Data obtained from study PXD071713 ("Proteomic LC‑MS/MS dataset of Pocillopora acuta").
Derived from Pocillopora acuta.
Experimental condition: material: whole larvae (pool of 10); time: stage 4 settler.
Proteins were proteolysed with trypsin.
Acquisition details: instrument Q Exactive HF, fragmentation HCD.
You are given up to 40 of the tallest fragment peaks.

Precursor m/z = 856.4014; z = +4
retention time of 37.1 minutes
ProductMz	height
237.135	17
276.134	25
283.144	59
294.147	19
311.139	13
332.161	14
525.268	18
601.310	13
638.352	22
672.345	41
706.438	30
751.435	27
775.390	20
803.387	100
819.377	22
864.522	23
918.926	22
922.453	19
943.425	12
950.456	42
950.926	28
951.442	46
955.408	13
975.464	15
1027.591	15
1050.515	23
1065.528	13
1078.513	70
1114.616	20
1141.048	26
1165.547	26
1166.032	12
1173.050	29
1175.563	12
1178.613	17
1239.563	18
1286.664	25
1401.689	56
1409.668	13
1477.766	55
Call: FRAPEAMFQPSFLGM[Oxidation]ESAGIHETTYNSIM[Oxidation]K
Assignment confidence: 0.90
Precursor mass error: -0.5 ppm; Bonds covered: 10 of 29; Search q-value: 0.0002; Neutral mass: 3421.576 Da
Peak assignments: 294.147 y2, 332.161 int(PSF), 601.310 b5, 672.345 b6, 775.390 a7, 803.387 b7, 918.926 y17-64(2+), 950.456 b8, 950.926 y17(2+), 1050.515 a9, 1078.513 b9, 1141.048 y21-64(2+), 1173.050 y21(2+), 1175.563 b10, 1239.563 y10, 1409.668 b12